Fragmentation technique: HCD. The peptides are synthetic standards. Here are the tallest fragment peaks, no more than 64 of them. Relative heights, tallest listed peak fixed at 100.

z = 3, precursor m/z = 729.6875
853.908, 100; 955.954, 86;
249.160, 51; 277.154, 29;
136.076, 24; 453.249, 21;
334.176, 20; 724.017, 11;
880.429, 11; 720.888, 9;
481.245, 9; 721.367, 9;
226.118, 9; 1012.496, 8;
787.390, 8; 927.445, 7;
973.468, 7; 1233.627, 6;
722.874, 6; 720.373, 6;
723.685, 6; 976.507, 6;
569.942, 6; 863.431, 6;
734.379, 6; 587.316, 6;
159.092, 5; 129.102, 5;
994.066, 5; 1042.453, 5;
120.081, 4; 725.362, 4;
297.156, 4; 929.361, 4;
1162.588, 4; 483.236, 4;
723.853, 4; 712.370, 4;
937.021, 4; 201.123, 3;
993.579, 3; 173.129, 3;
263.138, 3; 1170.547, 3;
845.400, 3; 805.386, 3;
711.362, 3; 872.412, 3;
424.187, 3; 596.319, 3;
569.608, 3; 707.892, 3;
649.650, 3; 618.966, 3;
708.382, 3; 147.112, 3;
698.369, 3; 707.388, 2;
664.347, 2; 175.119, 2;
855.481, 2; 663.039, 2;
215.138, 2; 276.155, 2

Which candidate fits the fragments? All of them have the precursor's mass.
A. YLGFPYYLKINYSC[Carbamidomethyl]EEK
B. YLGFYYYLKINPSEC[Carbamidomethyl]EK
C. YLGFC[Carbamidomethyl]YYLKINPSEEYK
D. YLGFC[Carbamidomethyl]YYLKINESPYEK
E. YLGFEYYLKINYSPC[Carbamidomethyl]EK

Best fit: A

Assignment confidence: confident, 99%
Marked peaks:
120.081: F immonium
129.102: y1-H2O
136.076: Y immonium
147.112: y1
249.160: a2
276.155: y2
277.154: b2
334.176: b3
424.187: int. PYY
453.249: a4
481.245: b4
723.685: prec-H2O^3
723.853: y11^2
724.017: prec-NH3^3
805.386: y12^2
845.400: y13-NH3^2
853.908: y13^2
927.445: y14^2
929.361: y7
955.954: y15^2
1012.496: y16^2
1042.453: y8
1170.547: y9